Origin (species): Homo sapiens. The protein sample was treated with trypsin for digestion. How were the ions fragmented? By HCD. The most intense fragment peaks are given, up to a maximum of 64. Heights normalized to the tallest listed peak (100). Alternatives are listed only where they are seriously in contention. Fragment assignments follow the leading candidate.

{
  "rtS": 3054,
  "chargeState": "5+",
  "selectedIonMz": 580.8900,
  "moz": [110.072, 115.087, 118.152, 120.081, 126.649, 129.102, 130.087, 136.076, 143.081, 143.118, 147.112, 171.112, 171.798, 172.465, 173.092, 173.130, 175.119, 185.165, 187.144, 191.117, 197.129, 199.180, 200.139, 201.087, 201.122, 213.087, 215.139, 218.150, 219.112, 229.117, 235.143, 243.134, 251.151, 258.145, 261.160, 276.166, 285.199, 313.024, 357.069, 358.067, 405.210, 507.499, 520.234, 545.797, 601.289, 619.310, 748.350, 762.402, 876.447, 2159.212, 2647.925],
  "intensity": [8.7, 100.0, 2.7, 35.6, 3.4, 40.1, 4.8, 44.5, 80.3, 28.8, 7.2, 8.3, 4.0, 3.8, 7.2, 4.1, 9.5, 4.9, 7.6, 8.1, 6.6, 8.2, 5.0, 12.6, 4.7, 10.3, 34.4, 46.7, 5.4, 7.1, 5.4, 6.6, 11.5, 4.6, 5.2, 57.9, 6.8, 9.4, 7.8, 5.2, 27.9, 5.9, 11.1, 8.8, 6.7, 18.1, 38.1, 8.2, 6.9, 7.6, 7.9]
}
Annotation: 175.12 y1 +R; 276.17 y2 +T; 405.21 y3 +E; 520.23 y4 +D; 619.31 y5 +V; 748.35 y6 +E; 876.45 y7 +K; 545.80 y9++ +TL; 143.08 b2 +AA; 601.29 y5-H2O; 115.09 a2; 173.09 internal-AE-CO; 173.13 internal-SL-CO; 187.14 internal-TL-CO; 197.13 internal-TL-H2O; 201.09 internal-AE; 201.12 internal-SL; 215.14 internal-TL; 229.12 internal-ID; 243.13 internal-EL; 258.15 internal-KE; 110.07 imm(H)
Putative peptide: AAELEM[+15.9949]ELNEHSLVIDTLKEVDETR (confidence 0.90)
Modifications: oxidation on M6
Molecular formula: C122H202N32O47S
Calculated monoisotopic mass: 2899.4121 Da
Matched intensity: 57%
Backbone bonds with an ion: 9 of 24
From protein: Prefoldin subunit 2 (PFDN2, Q9UHV9)
Location: 44-68
Taxon: Homo sapiens
Neutral mass: 2899.414 Da